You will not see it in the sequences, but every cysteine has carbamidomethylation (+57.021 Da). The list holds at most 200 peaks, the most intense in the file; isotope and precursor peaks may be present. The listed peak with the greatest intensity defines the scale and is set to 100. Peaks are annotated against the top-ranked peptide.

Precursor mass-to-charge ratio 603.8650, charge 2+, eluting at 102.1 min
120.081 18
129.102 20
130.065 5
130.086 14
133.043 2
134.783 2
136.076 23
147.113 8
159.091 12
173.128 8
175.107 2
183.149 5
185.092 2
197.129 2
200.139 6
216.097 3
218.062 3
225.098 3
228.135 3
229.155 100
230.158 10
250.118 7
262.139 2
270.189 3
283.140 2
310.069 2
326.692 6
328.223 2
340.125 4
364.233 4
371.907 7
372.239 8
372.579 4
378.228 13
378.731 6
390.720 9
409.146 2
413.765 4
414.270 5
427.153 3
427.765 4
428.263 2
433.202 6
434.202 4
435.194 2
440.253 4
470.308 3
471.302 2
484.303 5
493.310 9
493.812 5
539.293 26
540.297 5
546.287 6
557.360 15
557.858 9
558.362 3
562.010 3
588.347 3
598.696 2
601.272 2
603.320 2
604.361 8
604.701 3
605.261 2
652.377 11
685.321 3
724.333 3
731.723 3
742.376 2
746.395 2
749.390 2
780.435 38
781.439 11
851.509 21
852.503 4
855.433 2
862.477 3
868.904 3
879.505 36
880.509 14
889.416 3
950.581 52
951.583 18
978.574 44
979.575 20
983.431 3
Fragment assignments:
  229.16 y2 +PI
  328.22 y3 +V
  270.19 b2 +RL
  539.29 b5 +PGD
  652.38 b6 +I
  326.69 b6^2+
  780.44 b7 +Q
  390.72 b7^2+
  879.51 b8 +V
  440.25 b8^2+
  978.57 b9 +V
  862.48 b8-17
  851.51 a8
  950.58 a9
  197.13 VP internal
  200.14 QV-28 internal
  228.14 QV internal
  230.16 y2 13C
  540.30 b5 13C
  781.44 b7 13C
  880.51 b8 13C
  951.58 a9 13C
  979.58 b9 13C
Best match: RLPGDIQVVPI
ID confidence: 0.99
Mods: none; Chemical formula: C55H95N15O15; Monoisotopic mass: 1205.7132 Da; Bonds covered: 6 of 10; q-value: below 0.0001; Protein's organism: Homo sapiens; Observed mass: 1205.715 Da; Order taken from the database: R1-L2, P3-D5, P10-I11

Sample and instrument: Species of origin: Homo sapiens. Conditioned media (48 h supplement-free culture or L-PRF), 3 kDa ultrafiltration, BCA assay, 10 µg protein trypsin digested; 0.5 µg peptides on Ultimate 3000 nano-LC with Orbitrap Exploris 480, label-free quantitation. Sample details: material: L-PRF conditioned medium; extract: conditioned medium, 3 kDa ultrafiltration. Protein cleavage by trypsin. Fragmentation mode: HCD.